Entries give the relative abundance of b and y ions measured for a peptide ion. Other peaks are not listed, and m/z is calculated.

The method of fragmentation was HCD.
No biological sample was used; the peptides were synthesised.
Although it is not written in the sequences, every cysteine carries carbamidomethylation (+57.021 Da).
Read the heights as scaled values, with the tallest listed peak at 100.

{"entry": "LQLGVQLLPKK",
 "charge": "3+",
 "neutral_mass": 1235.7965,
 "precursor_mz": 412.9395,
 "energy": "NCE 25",
 "peakList": [[147.113,9,"y1"],[186.634,2,"y3++"],[242.150,53,"b2"],[243.176,3,"y4++"],[275.208,6,"y2"],[299.718,1,"y5++"],[355.234,12,"b3"],[363.747,7,"y6++"],[372.261,77,"y3"],[412.255,9,"b4"],[413.281,14,"y7++"],[441.792,32,"y8++"],[485.345,28,"y4"],[498.334,100,"y9++"],[511.324,19,"b5"],[562.364,14,"y10++"],[598.429,34,"y5"],[639.382,14,"b6"],[726.487,22,"y6"],[752.466,9,"b7"],[825.556,4,"y7"],[865.551,3,"b8"],[882.577,16,"y8"]]}

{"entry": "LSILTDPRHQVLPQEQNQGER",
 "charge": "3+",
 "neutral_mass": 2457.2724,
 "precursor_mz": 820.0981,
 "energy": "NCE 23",
 "peakList": [[201.123,40,"b2"],[543.252,60,"y9++"],[630.857,40,"b11++"],[687.399,80,"b12++"],[908.464,100,"y15++"],[1016.501,40,"y17++"],[1085.497,60,"y9"]]}

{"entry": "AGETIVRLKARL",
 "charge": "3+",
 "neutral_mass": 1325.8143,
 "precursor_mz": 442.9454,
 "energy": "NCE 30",
 "peakList": [[129.066,12,"b2"],[258.108,4,"b3"],[359.240,2,"y3"],[378.764,3,"y6++"],[428.298,14,"y7++"],[484.840,17,"y8++"],[487.335,1,"y4"],[535.364,57,"y9++"],[599.885,43,"y10++"],[628.396,100,"y11++"]]}

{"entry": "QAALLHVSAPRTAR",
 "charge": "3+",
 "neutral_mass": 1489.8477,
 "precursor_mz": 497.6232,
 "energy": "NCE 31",
 "peakList": [[175.119,6,"y1"],[200.103,7,"b2"],[271.140,6,"b3"],[300.682,1,"y5++"],[336.201,3,"y6++"],[347.204,1,"y3"],[379.717,13,"y7++"],[384.224,1,"b4"],[429.251,28,"y8++"],[497.781,100,"y9++"],[554.323,61,"y10++"],[610.865,26,"y11++"],[646.383,64,"y12++"],[658.875,2,"b13++"],[681.902,15,"y13++"],[758.427,4,"y7"],[857.495,2,"y8"]]}

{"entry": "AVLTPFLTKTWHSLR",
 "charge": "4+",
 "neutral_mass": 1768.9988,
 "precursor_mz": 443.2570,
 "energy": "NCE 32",
 "peakList": [[171.113,30,"b2"],[175.119,10,"y1"],[256.651,6,"y4++"],[284.197,2,"b3"],[288.203,3,"y2"],[349.690,3,"y5++"],[375.235,20,"y3"],[385.245,1,"b4"],[400.214,5,"y6++"],[430.244,4,"y10+++"],[462.594,100,"y11+++"],[464.262,14,"y7++"],[496.277,10,"y12+++"],[512.294,22,"y4"],[514.785,33,"y8++"],[571.327,62,"y9++"],[644.862,66,"y10++"],[693.388,56,"y11++"],[698.373,29,"y5"],[743.912,6,"y12++"],[799.421,32,"y6"],[927.516,12,"y7"],[1028.564,17,"y8"],[1141.648,7,"y9"],[1288.716,2,"y10"]]}

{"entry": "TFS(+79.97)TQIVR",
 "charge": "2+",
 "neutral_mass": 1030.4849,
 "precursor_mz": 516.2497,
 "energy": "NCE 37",
 "peakList": [[175.119,83,"y1"],[249.123,29,"b2"],[258.169,2,"y4++"],[274.187,46,"y2"],[387.271,69,"y3"],[416.122,2,"b3"],[515.330,64,"y4"],[616.378,100,"y5"],[783.376,19,"y6"]]}